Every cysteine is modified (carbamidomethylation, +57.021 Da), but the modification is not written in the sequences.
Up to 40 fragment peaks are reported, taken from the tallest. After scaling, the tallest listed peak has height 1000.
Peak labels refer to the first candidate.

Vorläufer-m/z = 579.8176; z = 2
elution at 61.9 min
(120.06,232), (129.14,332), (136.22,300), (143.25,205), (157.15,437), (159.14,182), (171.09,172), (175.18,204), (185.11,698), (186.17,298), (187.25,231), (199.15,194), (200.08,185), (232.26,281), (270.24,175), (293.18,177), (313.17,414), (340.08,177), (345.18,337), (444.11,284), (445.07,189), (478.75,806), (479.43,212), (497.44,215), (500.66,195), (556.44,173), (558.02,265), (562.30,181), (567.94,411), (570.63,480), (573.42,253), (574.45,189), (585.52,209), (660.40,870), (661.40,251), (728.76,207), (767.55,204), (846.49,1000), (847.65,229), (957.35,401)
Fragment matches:
y1 +R	175.18
y2 +G	232.26
y3 +L	345.18
y5 +EV	573.42
y6 +S	660.40
y7 +W	846.49
b2 +LA	185.11
b3 +Q	313.17
a2	157.15
precursor-H2O^2+	570.63
W immonium	159.14
y6 13C	661.40
y7 13C	847.65
Best candidate: LAQWSEVLGR
Assignment confidence: 0.99
Other contenders: n/a
PTMs: none
Molecular formula: C52H83N15O15
Calculated monoisotopic mass: 1157.6193 Da
Backbone bonds with an ion: 7 of 9
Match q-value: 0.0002

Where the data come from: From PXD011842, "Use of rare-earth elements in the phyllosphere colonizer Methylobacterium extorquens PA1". The biological source of the sample is Methylorubrum extorquens PA1. The sample: strain: PA1; material: bacterial cells; setting: in planta (Arabidopsis thaliana phyllosphere). Proteolysis: trypsin. Fragment spectra were generated by HCD and measured on Orbitrap Fusion. Fragments were measured at unit resolution, so match them within 0.5 m/z.